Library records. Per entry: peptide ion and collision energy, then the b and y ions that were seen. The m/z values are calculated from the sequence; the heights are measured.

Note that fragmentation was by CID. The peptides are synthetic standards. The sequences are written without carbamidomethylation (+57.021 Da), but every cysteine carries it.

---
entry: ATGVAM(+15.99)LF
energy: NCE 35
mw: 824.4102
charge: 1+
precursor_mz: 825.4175
productMz: [400.219, 426.206, 497.243, 547.254, 596.311, 653.333, 660.339, 754.380]
intensity: [25, 150, 162, 262, 450, 175, 999, 25]
label: ["b5", "y3", "y4", "b6", "y5", "y6", "b7", "y7"]

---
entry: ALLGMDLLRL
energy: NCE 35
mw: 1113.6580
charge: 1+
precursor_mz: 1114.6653
productMz: [401.287, 514.371, 601.301, 629.398, 714.385, 817.460, 827.470, 930.544, 983.571]
intensity: [228, 999, 114, 86, 171, 114, 86, 143, 657]
label: ["y3", "y4", "b6", "y5", "b7", "y7", "b8", "y8", "b9"]

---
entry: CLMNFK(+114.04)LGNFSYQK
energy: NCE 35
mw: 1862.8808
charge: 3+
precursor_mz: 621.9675
productMz: [263.137, 274.122, 275.171, 336.671, 393.693, 405.162, 422.203, 438.235, 454.710, 478.745, 511.252, 519.205, 525.267, 539.762, 596.784, 599.814, 666.274, 670.318, 672.335, 673.349, 713.834, 730.370, 786.378, 795.366, 795.890, 843.400, 852.432, 859.395, 908.412, 956.484, 1021.496, 1078.517]
intensity: [20, 120, 40, 10, 30, 130, 50, 80, 50, 110, 40, 90, 260, 50, 60, 290, 230, 50, 180, 180, 20, 220, 170, 20, 999, 589, 50, 20, 100, 250, 50, 10]
label: ["y4++", "b2", "y2", "y5++", "y6++", "b3", "y7++", "y3", "b6++", "y8++", "b7++", "b4", "y4", "b8++", "b9++", "y9++", "b5", "b10++", "y5", "y10++", "b11++", "y11++", "y6", "b12++", "y12++", "y7", "y13++", "b13++", "b6", "y8", "b7", "b8"]

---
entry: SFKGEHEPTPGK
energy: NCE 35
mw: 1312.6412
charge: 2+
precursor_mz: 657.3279
productMz: [204.134, 301.187, 363.203, 402.235, 420.224, 476.230, 499.287, 507.238, 540.278, 549.267, 555.764, 584.275, 613.812, 628.330, 686.326, 765.389, 815.368, 894.432, 912.421, 951.453, 1013.469, 1079.548, 1167.543]
intensity: [62, 728, 42, 83, 62, 62, 520, 42, 874, 250, 42, 125, 166, 166, 270, 354, 999, 125, 42, 978, 728, 104, 62]
label: ["y2", "y3", "b3", "y4", "b4", "y9++", "y5", "b9++", "y10++", "b5", "b10++", "b11++", "y11++", "y6", "b6", "y7", "b7", "y8", "b8", "y9", "b9", "y10", "b11"]

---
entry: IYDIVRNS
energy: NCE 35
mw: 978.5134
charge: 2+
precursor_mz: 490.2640
productMz: [220.093, 277.155, 352.190, 376.194, 392.182, 433.722, 437.743, 475.262, 505.266, 588.346, 604.334, 703.373, 760.435, 866.437, 874.478]
intensity: [40, 300, 10, 190, 260, 30, 140, 370, 90, 180, 90, 999, 110, 80, 10]
label: ["y2", "b2", "y6++", "y3", "b3", "y7++", "b7++", "y4", "b4", "y5", "b5", "y6", "b6", "y7", "b7"]

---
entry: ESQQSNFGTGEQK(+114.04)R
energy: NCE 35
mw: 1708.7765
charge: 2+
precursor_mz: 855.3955
productMz: [417.257, 473.199, 545.315, 560.231, 575.784, 619.300, 674.358, 683.329, 731.379, 747.358, 768.340, 790.874, 821.342, 832.427, 878.364, 889.449, 979.412, 1036.433, 1150.560, 1165.476, 1237.592, 1293.534, 1365.651, 1535.672]
intensity: [190, 40, 440, 40, 20, 40, 380, 100, 589, 110, 20, 220, 160, 330, 20, 999, 60, 549, 310, 50, 470, 10, 50, 120]
label: ["y2", "b4", "y3", "b5", "y9++", "y10++", "y4", "y11++", "y5", "y12++", "b13++", "y13++", "b7", "y6", "b8", "y7", "b9", "b10", "y9", "b11", "y10", "b12", "y11", "b13"]

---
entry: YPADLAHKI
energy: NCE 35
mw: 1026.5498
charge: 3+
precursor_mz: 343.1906
productMz: [132.102, 199.132, 261.123, 291.192, 384.687, 397.256, 432.751, 447.187, 448.735, 468.293, 560.271]
intensity: [20, 20, 30, 130, 210, 50, 999, 120, 90, 20, 20]
label: ["y1", "y3++", "b2", "y5++", "b7++", "y3", "y8++", "b4", "b8++", "y4", "b5"]

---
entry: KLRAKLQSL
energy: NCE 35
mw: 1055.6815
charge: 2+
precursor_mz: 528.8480
productMz: [219.134, 242.186, 330.208, 347.193, 355.755, 398.287, 408.259, 419.785, 460.277, 463.301, 464.801, 469.325, 588.372, 597.419, 659.409, 710.504, 815.510, 838.562, 928.594]
intensity: [95, 131, 59, 333, 71, 155, 48, 999, 48, 904, 202, 119, 48, 464, 95, 416, 119, 202, 107]
label: ["y2", "b2", "y6++", "y3", "b6++", "b3", "y7++", "b7++", "y4", "b8++", "y8++", "b4", "y5", "b5", "y6", "b6", "y7", "b7", "y8"]

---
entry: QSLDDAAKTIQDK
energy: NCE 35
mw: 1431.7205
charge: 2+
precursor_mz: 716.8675
productMz: [262.140, 329.182, 366.716, 390.198, 402.235, 415.206, 437.753, 444.209, 495.267, 503.282, 552.780, 559.236, 586.301, 604.330, 609.322, 630.273, 643.815, 652.838, 701.310, 732.425, 803.462, 829.405, 874.499, 930.453, 989.526, 1043.537, 1104.553, 1171.595, 1217.637, 1286.622, 1304.669]
intensity: [261, 65, 109, 239, 43, 43, 326, 152, 739, 304, 130, 239, 152, 999, 348, 109, 348, 282, 152, 478, 543, 174, 999, 65, 652, 174, 369, 152, 174, 239, 87]
label: ["y2", "b3", "y6++", "y3", "y7++", "b8++", "y8++", "b4", "y9++", "y4", "y10++", "b5", "b11++", "y5", "y11++", "b6", "b12++", "y12++", "b7", "y6", "y7", "b8", "y8", "b9", "y9", "b10", "y10", "b11", "y11", "b12", "y12"]

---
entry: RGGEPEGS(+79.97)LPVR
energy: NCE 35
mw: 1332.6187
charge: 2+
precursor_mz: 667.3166
productMz: [214.130, 271.151, 274.187, 313.648, 342.159, 354.676, 371.240, 400.194, 419.197, 482.200, 484.324, 497.247, 530.727, 532.245, 560.755, 580.261, 589.266, 626.289, 651.323, 683.311, 708.344, 837.387, 850.309, 934.439, 963.393, 1060.446, 1063.482, 1120.503, 1159.514, 1177.525]
intensity: [60, 60, 60, 40, 40, 30, 659, 669, 50, 480, 999, 150, 10, 60, 20, 529, 50, 529, 470, 60, 90, 150, 20, 290, 100, 90, 40, 70, 120, 10]
label: ["b2", "b3", "y2", "b6++", "b7++", "y6++", "y3", "b4", "y7++", "b9++", "y4", "b5", "b10++", "y9++", "y10++", "b11++", "y11++", "b6", "y5", "b7", "y6", "y7", "b8", "y8", "b9", "b10", "y9", "y10", "b11", "y11"]

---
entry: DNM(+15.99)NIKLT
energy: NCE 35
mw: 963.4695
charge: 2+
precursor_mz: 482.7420
productMz: [230.077, 233.150, 361.245, 366.671, 368.207, 377.113, 423.213, 425.229, 474.329, 491.155, 588.372, 604.240, 732.334, 735.407, 845.419]
intensity: [30, 50, 130, 50, 60, 20, 210, 150, 999, 70, 90, 260, 80, 40, 170]
label: ["b2", "y2", "y3", "b6++", "y6++", "b3", "b7++", "y7++", "y4", "b4", "y5", "b5", "b6", "y6", "b7"]

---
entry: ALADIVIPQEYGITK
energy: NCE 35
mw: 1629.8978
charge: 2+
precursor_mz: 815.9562
productMz: [371.193, 418.266, 484.277, 581.329, 583.345, 696.429, 710.372, 723.896, 935.483, 1048.567, 1050.583, 1147.636, 1213.646, 1260.720, 1383.752]
intensity: [40, 10, 90, 20, 280, 450, 20, 10, 999, 390, 20, 240, 20, 20, 30]
label: ["b4", "y4", "b5", "y5", "b6", "b7", "y6", "y13++", "y8", "y9", "b10", "y10", "b11", "y11", "b13"]

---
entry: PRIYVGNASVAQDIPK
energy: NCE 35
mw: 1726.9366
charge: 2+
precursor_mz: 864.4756
productMz: [244.166, 254.161, 357.250, 367.245, 472.277, 479.759, 529.293, 530.309, 550.291, 564.812, 600.335, 628.841, 629.377, 671.372, 686.398, 737.899, 742.896, 770.441, 791.423, 800.441, 815.949, 857.473, 871.478, 928.510, 958.510, 1042.553, 1057.579, 1099.574, 1128.616, 1198.643, 1256.675, 1361.706, 1371.702, 1474.790, 1484.786]
intensity: [70, 20, 170, 20, 40, 20, 30, 50, 10, 20, 40, 50, 160, 100, 809, 20, 180, 60, 50, 220, 30, 40, 60, 50, 70, 20, 240, 90, 160, 30, 80, 20, 629, 40, 999]
label: ["y2", "b2", "y3", "b3", "y4", "b9++", "b10++", "b4", "y11++", "b11++", "y5", "b12++", "b5", "y6", "b6", "y14++", "b14++", "y7", "b15++", "b7", "y15++", "y8", "b8", "y9", "b9", "y10", "b10", "y11", "b11", "y12", "b12", "y13", "b13", "y14", "b14"]

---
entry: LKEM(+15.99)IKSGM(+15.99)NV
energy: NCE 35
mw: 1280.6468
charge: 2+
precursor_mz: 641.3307
productMz: [242.186, 371.229, 518.264, 523.218, 525.770, 582.791, 584.789, 631.348, 651.313, 759.443, 764.397, 911.432, 1040.475, 1050.532]
intensity: [357, 214, 214, 214, 143, 642, 571, 428, 428, 428, 285, 428, 999, 143]
label: ["b2", "b3", "b4", "y5", "b9++", "b10++", "y10++", "b5", "y6", "b6", "y7", "y8", "y9", "b9"]